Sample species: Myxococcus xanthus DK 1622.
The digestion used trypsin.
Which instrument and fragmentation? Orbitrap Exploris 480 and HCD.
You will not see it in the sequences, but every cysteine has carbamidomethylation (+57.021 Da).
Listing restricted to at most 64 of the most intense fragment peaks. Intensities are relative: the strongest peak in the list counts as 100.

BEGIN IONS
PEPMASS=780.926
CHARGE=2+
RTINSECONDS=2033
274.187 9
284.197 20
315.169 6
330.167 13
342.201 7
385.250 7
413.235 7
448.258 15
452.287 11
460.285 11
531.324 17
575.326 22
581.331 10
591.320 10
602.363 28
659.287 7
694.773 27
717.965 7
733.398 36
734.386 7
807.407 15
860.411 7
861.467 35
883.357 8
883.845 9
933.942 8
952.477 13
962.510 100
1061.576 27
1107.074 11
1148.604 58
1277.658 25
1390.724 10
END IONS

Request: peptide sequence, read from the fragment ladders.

A neutral mass of 1559.837 Da follows from the precursor at m/z 780.926 with charge 2+.

We read the y series from the C-terminus, starting from water plus a proton (19.018):
y2 274.187: +255.169 = a gap that could be R + V
y? 460.285: +186.098 = a gap that could be W, or S + V
y? 531.324: +71.039 = A
y? 602.363: +71.039 = A
y? 733.398: +131.035 = M
y? 861.467: +128.069 = Q
y? 962.510: +101.043 = T
y? 1061.576: +99.066 = V
y? 1148.604: +87.028 = S
y? 1277.658: +129.054 = E
y? 1390.724: +113.066 = L/I
The last y ion falls 170.12 short of MH+, which corresponds to a gap that could be A + V, or G + L/I

b ladder (N-terminus first), start = proton (1.007):
b? 284.197: +283.190 = a gap of unknown composition
b? 413.235: +129.038 = E

From these steps alone: <170.12>LESVTQMAA<186.098><255.169>. I and L are not distinguished.

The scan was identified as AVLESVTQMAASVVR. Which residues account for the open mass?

AV weighs 170.106, for the gap of 170.12.
SV weighs 186.100, for the gap of 186.098.
VR weighs 255.170, for the gap of 255.169.
Its calculated mass is 1559.834 Da, and the precursor gives 1559.837.

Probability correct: 0.99
Fragment assignments:
274.187,y2
284.197,b3
330.167,int LES
342.201,int VLE
413.235,b4
460.285,y4
531.324,y5
581.331,b6-H2O
602.363,y6
733.398,y7
861.467,y8
962.510,y9
1061.576,y10
1148.604,y11
1277.658,y12
1390.724,y13